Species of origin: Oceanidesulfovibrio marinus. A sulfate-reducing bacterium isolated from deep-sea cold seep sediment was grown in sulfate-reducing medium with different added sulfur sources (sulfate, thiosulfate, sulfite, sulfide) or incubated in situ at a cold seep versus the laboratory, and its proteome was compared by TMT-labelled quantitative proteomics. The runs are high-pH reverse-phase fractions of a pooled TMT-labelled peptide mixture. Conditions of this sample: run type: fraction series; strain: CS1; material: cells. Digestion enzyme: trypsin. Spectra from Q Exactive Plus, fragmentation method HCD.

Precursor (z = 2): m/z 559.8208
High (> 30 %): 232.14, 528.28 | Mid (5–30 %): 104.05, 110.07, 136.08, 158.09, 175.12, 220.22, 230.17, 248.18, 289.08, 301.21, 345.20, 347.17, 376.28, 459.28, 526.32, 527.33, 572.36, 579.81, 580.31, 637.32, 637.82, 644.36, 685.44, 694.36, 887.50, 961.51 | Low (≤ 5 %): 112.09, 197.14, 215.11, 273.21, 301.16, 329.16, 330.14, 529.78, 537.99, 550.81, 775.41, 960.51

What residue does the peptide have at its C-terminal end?
Arginine, written R.

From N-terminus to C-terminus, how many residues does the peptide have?
It has 9 residues.

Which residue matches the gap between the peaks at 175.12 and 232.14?
Spacing 57.02 -> glycine (G), residue mass 57.02.

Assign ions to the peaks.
{"175.12": "y1 +R", "232.14": "y2 +G", "347.17": "y3 +N(deam)", "301.21": "b1 +(tmt)-A", "459.28": "b3 +SA", "572.36": "b4 +I", "685.44": "b5 +I", "887.50": "b7 +SN(deam)", "158.09": "y1-NH3", "215.11": "y2-NH3", "329.16": "y3-H2O", "330.14": "y3-NH3", "273.21": "a1", "550.81": "parent-H2O²⁺", "112.09": "imm(R-NH3)", "230.17": "cleaved tag"}

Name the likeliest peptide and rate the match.
(tmt)-ASAIISN(deam)GR (almost certain, 99%)

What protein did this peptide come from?
Glycyl radical protein (DQK91_20400, A0A6P1ZCH2), residues 306 to 314.

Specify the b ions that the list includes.
b1, b3, b4, b5 and b7.